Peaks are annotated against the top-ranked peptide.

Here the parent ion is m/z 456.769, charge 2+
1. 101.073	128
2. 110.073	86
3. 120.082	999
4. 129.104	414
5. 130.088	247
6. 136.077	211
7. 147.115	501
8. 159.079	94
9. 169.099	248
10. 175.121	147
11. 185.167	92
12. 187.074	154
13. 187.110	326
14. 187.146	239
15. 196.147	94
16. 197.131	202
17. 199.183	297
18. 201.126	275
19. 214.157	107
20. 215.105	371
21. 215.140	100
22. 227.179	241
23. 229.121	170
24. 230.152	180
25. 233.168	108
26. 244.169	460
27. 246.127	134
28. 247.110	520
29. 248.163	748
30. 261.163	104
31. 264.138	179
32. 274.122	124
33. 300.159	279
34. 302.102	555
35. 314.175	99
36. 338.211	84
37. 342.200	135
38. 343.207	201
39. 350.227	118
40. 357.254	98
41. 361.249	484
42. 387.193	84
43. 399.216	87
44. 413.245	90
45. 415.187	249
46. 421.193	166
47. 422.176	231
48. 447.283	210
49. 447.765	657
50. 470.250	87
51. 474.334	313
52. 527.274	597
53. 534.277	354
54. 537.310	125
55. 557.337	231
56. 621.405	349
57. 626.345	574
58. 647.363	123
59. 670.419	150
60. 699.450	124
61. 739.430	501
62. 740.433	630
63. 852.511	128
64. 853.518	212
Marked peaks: imm. F 120.082, y2 248.163, p-18(2+) 447.765, y1 147.115, y3 361.249, y1-18 129.104, b4-18 534.277, y5 621.405, y4 474.334, y1-17 130.088, b3-17 422.176, imm. Y 136.077, y2-18 230.152, a2 264.138, b3-18 421.193, a1 101.073, internal-YFLI 537.310, b2-18 274.122, b5-18 647.363
Peptide call: QYFLITK
Probability correct: 0.99
Calculated mass: 911.5117 Da
Intensity explained: 39%
Neutral mass: 911.523 Da
Order not shown by the fragments: Q1-Y2
Further peaks fit a co-eluting peptide: VDADLIIVGAHSR [z=3] - y1 175.121, b2 215.105, y3 399.216, y4 470.250, y5 527.274, y6 626.345, y7 739.430, b7 740.433, y8 852.511

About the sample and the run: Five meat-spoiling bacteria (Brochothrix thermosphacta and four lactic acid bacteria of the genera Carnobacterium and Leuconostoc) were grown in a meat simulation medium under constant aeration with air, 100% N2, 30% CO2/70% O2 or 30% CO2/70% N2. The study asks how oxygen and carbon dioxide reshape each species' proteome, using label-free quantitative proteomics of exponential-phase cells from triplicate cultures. The sample: material: bacterial cells; medium: meat simulation medium; time: exponential growth phase. The protease used was trypsin. Note that the data were acquired on Q Exactive HF-X with HCD fragmentation.